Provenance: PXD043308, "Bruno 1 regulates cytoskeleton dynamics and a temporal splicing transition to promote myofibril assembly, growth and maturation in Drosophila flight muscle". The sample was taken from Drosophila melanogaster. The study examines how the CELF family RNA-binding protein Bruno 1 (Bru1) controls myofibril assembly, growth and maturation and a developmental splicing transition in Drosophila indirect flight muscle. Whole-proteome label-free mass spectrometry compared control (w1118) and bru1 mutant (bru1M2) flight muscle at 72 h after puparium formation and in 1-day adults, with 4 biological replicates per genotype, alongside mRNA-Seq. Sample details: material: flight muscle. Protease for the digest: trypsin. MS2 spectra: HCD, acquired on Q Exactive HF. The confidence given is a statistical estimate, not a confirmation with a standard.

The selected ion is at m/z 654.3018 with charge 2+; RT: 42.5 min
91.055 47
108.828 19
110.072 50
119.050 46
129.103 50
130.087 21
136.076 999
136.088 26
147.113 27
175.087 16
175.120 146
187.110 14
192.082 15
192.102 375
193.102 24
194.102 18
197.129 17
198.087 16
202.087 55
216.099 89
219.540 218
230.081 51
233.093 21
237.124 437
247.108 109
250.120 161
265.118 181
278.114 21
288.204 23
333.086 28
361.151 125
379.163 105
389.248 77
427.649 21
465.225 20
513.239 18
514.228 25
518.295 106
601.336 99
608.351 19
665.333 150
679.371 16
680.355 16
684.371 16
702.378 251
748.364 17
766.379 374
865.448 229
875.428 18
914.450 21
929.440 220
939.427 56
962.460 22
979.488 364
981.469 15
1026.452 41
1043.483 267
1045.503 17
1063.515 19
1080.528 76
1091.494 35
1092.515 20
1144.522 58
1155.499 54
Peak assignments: {"y1 +R": 175.120, "y2 +L": 288.204, "y3 +T": 389.248, "y4 +E": 518.295, "y5 +M[Oxidation]": 665.333, "y6 +T": 766.379, "y7 +Y": 929.440, "y7²⁺": 465.225, "y8 +N": 1043.483, "y9 +T": 1144.522, "b2 +YT": 265.118, "b3 +N": 379.163, "y5-CH4SO": 601.336, "y6-CH4SO": 702.378, "y6-H2O": 748.364, "y7-CH4SO": 865.448, "y8-CH4SO": 979.488, "y8-NH3": 1026.452, "y8-H2O²⁺": 513.239, "y9-CH4SO": 1080.528, "b2-H2O": 247.108, "b3-H2O": 361.151, "a2": 237.124, "internal-TN-H2O": 198.087, "internal-TN": 216.099, "internal-NY-CO": 250.120, "internal-NY": 278.114, "immonium Y": 136.076}
Possible identities:
* YTNYTM[Oxidation]ETLR	almost certain
Chemical formula: C56H86N14O20S
Intensity explained: 76%
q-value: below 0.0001
Source protein: Alpha-actinin, sarcomeric (Actn, P18091)
Taxon: Drosophila melanogaster
Measured neutral mass: 1306.589 Da
Residues whose order the peaks leave open: none